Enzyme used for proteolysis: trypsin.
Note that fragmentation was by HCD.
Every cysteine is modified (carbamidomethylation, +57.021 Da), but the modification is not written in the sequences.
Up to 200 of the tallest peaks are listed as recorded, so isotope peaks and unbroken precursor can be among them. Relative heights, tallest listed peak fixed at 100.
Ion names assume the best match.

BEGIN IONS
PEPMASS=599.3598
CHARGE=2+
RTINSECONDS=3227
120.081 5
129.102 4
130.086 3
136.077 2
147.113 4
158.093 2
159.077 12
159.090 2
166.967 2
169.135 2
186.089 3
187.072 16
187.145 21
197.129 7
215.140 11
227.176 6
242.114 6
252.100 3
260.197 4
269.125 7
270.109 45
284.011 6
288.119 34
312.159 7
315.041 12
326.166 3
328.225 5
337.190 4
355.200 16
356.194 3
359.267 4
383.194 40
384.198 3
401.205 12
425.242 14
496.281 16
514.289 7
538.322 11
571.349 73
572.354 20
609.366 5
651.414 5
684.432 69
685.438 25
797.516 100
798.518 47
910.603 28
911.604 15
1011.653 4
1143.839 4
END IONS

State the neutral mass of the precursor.
1196.705 Da, i.e. (m/z − 1.00728) × 2.

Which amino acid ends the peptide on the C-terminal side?
K, lysine.

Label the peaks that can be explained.
147.113 y1+ +K; 260.197 y2+ +I; 359.267 y3+ +V; 571.349 y5+ +PD; 684.432 y6+ +L; 797.516 y7+ +L; 910.603 y8+ +L; 1011.653 y9+ +T; 187.072 b2+ +N(deam)A; 288.119 b3+ +T; 401.205 b4+ +L; 514.289 b5+ +L; 129.102 y1-H2O+; 130.086 y1-NH3+; 270.109 b3-H2O+; 383.194 b4-H2O+; 496.281 b5-H2O+; 609.366 b6-H2O+; 159.077 a2+; 187.145 internal TL-CO; 197.129 internal TL-H2O; 215.140 internal TL; 227.176 internal LL; 312.159 internal PDV; 328.225 internal TLL; 425.242 internal LPDV; 384.198 b4-H2O+ isotope; 572.354 y5+ isotope; 685.438 y6+ isotope; 798.518 y7+ isotope; 911.604 y8+ isotope

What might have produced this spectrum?
#1 N(deam)ATLLLPDVIK (99%)

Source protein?
TBC1 domain family member 9 (TBC1D9, Q6ZT07), residues 212 to 222.

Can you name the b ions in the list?
b2, b3, b4 and b5.